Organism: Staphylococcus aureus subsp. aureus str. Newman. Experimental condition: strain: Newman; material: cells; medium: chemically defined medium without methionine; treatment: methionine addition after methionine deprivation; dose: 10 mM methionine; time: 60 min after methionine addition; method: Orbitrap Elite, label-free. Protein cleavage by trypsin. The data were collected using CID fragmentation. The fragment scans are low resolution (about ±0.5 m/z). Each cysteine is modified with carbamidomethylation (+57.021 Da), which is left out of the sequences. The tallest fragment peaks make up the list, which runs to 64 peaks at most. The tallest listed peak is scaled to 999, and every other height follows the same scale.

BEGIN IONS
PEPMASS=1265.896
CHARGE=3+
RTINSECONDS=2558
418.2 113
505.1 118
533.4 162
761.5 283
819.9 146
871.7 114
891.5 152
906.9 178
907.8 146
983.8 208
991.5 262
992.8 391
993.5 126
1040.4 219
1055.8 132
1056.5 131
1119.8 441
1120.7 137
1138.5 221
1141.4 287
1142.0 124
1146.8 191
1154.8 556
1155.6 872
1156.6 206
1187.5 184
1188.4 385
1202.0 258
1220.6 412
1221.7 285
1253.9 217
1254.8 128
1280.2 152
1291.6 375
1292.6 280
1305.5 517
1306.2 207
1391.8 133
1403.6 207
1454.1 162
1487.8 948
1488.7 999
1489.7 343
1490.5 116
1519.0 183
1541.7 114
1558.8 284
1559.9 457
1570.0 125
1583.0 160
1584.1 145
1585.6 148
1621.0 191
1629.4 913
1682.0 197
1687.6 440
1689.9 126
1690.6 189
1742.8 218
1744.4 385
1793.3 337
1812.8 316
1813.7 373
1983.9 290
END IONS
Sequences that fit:
  GHDDDSSSKEEPAKEEAPAEQAPVATQTEEVDENR [secure]
Modified residues: none | Share of listed intensity explained: 51% | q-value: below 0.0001 | Measured neutral mass: 3794.666 Da
Fragment matches:
418.2: y3
533.4: y4
761.5: y6
871.7: b16++
906.9: b17++
991.5: y8
992.8: y18++
1040.4: b10-H2O
1055.8: b20++ or b30+++
1119.8: b21++
1154.8: b22++
1187.5: b11
1220.6: y10
1221.7: y10 iso1
1291.6: y11
1292.6: y11 iso1
1305.5: y24++
1403.6: b27++
1454.1: b28++
1487.8: y13
1488.7: y13 iso1
1541.7: y28++ or y14-NH3
1558.8: y14
1583.0: b30++
1585.6: y29++
1689.9: b32++
1812.8: b17
1813.7: b17 iso1
1983.9: y18